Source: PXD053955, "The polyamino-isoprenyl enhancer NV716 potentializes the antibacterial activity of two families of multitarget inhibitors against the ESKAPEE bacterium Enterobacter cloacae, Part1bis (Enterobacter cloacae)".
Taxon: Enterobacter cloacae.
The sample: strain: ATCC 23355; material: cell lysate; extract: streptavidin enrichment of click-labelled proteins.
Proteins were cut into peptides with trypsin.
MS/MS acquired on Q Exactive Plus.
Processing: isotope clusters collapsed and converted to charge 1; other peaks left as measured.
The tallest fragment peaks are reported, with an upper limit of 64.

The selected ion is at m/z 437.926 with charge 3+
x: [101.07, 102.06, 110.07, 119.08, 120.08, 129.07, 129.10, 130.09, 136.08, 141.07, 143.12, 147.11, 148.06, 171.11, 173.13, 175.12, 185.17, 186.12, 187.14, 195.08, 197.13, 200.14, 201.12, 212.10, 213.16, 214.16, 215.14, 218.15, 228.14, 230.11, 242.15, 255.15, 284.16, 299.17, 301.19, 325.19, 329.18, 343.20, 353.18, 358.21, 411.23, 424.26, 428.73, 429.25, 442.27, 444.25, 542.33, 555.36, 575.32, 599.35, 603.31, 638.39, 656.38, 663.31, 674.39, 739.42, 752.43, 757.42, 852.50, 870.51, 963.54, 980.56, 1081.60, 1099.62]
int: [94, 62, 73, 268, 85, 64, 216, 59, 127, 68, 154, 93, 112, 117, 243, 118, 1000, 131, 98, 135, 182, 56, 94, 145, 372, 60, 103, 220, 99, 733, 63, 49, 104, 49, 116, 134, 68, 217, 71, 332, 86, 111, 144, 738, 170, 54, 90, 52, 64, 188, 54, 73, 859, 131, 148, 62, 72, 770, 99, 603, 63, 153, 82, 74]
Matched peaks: 101.07 [a2], 129.07 [b2], 129.10 [y1-H2O], 130.09 [y1-NH3], 147.11 [y1], 186.12 [y2-H2O], 214.16 [a3], 242.15 [b3], 353.18 [b4-NH3], 599.35 [y6], 739.42 [y8-H2O], 757.42 [y8], 852.50 [y9-H2O], 870.51 [y9]
Best hit: AGLQALSAARPAGK as its M+1 isotope (confidence 25%); TDK[Carbamyl]AVVVPLQAK (confidence 15%)
More than one sequence is compatible with the scan.